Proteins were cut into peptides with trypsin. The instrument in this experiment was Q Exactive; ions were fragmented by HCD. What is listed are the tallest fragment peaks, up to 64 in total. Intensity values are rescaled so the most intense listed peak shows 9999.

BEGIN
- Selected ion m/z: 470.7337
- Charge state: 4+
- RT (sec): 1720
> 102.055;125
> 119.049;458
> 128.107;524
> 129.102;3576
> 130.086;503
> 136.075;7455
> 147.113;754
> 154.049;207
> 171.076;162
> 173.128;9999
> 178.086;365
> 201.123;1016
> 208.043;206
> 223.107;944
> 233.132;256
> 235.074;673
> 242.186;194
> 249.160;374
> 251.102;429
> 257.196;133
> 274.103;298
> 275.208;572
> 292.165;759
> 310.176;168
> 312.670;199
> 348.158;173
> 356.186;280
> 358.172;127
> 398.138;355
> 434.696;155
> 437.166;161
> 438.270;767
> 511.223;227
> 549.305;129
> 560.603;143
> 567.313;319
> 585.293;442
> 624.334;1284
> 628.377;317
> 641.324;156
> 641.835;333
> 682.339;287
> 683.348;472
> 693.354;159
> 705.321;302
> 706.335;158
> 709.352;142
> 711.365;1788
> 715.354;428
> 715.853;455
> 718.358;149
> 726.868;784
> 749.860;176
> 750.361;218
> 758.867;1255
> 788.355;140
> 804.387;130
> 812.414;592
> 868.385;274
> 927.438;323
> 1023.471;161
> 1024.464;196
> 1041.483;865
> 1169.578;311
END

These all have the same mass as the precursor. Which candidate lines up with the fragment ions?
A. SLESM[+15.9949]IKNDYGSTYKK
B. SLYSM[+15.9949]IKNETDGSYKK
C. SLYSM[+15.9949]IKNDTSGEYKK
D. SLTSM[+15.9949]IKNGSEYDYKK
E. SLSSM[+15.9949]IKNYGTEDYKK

Choose C, SLYSM[+15.9949]IKNDTSGEYKK. Ion matches (b and y): 5 for A, 12 for B, 18 for C, 5 for D and 6 for E.

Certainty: 99%
Peak labels:
m/z 102.055: imm(E)
m/z 129.102: y1-H2O
m/z 130.086: y1-NH3
m/z 136.075: imm(Y)
m/z 147.113: y1
m/z 173.128: a2
m/z 201.123: b2
m/z 223.107: int. YS-CO
m/z 235.074: int. SM[+15.9949]
m/z 242.186: int. IK
m/z 251.102: int. YS
m/z 257.196: y2-H2O
m/z 274.103: int. SGE
m/z 275.208: y2
m/z 292.165: int. YK
m/z 312.670: y5++
m/z 348.158: int. SM[+15.9949]I
m/z 356.186: y6++
m/z 358.172: int. KND
m/z 398.138: int. YSM[+15.9949]
m/z 437.166: int. SGEY
m/z 438.270: y3
m/z 511.223: int. LYSM[+15.9949]
m/z 549.305: y4-H2O
m/z 560.603: y14+++
m/z 567.313: y4
m/z 585.293: y10++
m/z 624.334: y5
m/z 641.835: y11++
m/z 693.354: y6-H2O
m/z 711.365: y6
m/z 715.354: y12++
m/z 715.853: y12++ M+1
m/z 726.868: y13-CH4SO++
m/z 749.860: y13-H2O++
m/z 750.361: y13-NH3++
m/z 758.867: y13++
m/z 812.414: y7
m/z 927.438: y8
m/z 1023.471: y9-H2O
m/z 1024.464: y9-NH3
m/z 1041.483: y9
m/z 1169.578: y10